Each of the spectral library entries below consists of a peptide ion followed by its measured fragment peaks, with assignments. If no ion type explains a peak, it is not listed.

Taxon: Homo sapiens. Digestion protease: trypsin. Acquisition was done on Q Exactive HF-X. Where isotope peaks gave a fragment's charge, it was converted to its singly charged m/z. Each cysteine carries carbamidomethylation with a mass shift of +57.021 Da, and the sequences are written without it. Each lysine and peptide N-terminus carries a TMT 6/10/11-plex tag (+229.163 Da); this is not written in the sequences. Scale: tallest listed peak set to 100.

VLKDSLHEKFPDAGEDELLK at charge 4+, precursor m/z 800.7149
110.071; 4 "imm(H)"
230.170; 24 "whole tag"
329.237; 3 "b1"
376.275; 23 "y1"
489.360; 16 "y2"
602.444; 8 "y3"
731.488; 6 "y4"
846.513; 4 "y5"
914.608; 18 "b4"
1001.640; 7 "b5"
1032.579; 3 "y7"
1086.728; 4 "a6"
1103.615; 11 "y8"
1114.724; 6 "b6"
1223.786; 3 "a7"
1251.781; 5 "b7"
1315.692; 7 "y10"
1380.825; 5 "b8"
1738.083; 10 "b9"
1820.021; 4 "y12"
1857.158; 6 "a10"
1885.150; 12 "b10"
1949.067; 3 "y13"
2086.117; 4 "y14"
2097.232; 38 "b12"
2168.270; 3 "b13"
2225.288; 3 "b14"
2286.233; 4 "y16"
2354.333; 5 "b15"
2469.359; 19 "b16"
2570.408; 3 "a17"
2598.403; 19 "b17"
2711.486; 4 "b18"
2871.601; 3 "y19"
3199.855; 100 "precursor"
Probability: 99%

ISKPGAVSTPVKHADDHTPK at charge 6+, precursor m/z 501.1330
110.071; 44 "imm(H)"
230.170; 45 "whole tag"
237.168; 12 "y2²⁺"
343.254; 4 "b1"
376.276; 47 "y1"
439.158; 5 "internal HADD"
473.330; 81 "y2"
554.387; 6 "internal PVK"
574.377; 8 "y3"
693.424; 10 "y4-H2O"
759.549; 9 "a3"
787.544; 36 "b3"
808.451; 4 "y5-H2O"
877.511; 7 "internal PVKHAD"
913.623; 5 "a5"
941.619; 64 "b5"
984.661; 53 "a6"
994.516; 4 "y7-H2O"
1012.656; 100 "b6"
1083.730; 13 "a7"
1111.725; 28 "b7"
1170.762; 4 "a8"
1180.747; 26 "b8-H2O"
1198.757; 19 "b8"
1271.811; 4 "a9"
1281.795; 4 "b9-H2O"
1299.804; 7 "b9"
1684.955; 17 "y11-H2O"
1702.965; 20 "y11"
1853.185; 8 "b12"
2291.334; 10 "b16"
Probability: 99%

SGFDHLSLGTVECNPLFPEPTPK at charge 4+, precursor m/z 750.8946
102.055; 8 "imm(E)"
110.071; 25 "imm(H)"
120.081; 35 "imm(F)"
133.043; 9 "imm(C(cam))"
171.113; 11 "internal LG"
183.149; 14 "internal PL-CO"
199.108; 30 "internal PT"
201.123; 4 "internal LS"
211.144; 7 "internal PL"
227.103; 22 "internal PE"
229.118; 4 "internal VE"
230.170; 46 "whole tag"
237.167; 8 "y2²⁺"
245.128; 4 "internal FP"
275.080; 9 "internal CN"
374.171; 4 "internal FPE"
376.275; 33 "y1"
404.123; 4 "internal ECN"
473.329; 100 "y2"
574.377; 6 "y3"
636.320; 15 "b4"
671.429; 72 "y4"
773.378; 24 "b5"
800.471; 7 "y5"
886.461; 19 "b6"
897.525; 42 "y6"
955.483; 14 "b7-H2O"
973.492; 24 "b7"
1044.594; 11 "y7"
1068.568; 19 "b8-H2O"
1086.576; 14 "b8"
1143.599; 24 "b9"
1216.650; 4 "a10"
1226.637; 67 "b10-H2O"
1244.647; 34 "b10"
1325.705; 27 "b11-H2O"
1343.713; 16 "b11"
1454.747; 4 "b12-H2O"
1472.759; 53 "b12"
1632.794; 22 "b13"
1718.834; 6 "a14"
1728.811; 11 "b14-H2O"
1746.833; 44 "b14"
1843.884; 6 "b15"
Probability: 99%

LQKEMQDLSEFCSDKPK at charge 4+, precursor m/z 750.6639
101.071; 3 "imm(Q)"
120.081; 2 "imm(F)"
230.170; 20 "whole tag"
315.259; 2 "a1"
343.254; 3 "b1"
376.276; 6 "y1"
455.318; 2 "y2-H2O"
473.329; 13 "y2"
828.574; 2 "b3"
830.587; 22 "y3"
830.953; 4 "b10²⁺"
929.619; 2 "a4"
957.614; 6 "b4"
1032.648; 2 "y5"
1060.663; 1 "a5"
1088.655; 3 "b5"
1188.719; 1 "a6"
1192.678; 3 "y6"
1216.713; 4 "b6"
1331.741; 24 "b7"
1339.745; 4 "y7"
1444.826; 4 "b8"
1468.788; 2 "y8"
1531.858; 4 "b9"
1555.821; 4 "y9"
1642.891; 2 "b10-H2O"
1668.905; 6 "y10"
1783.932; 3 "y11"
1807.968; 3 "b11"
2043.035; 2 "y13"
2170.059; 8 "b14"
2527.319; 5 "b15"
2657.396; 3 "y16"
2999.640; 100 "precursor"
Probability: 99%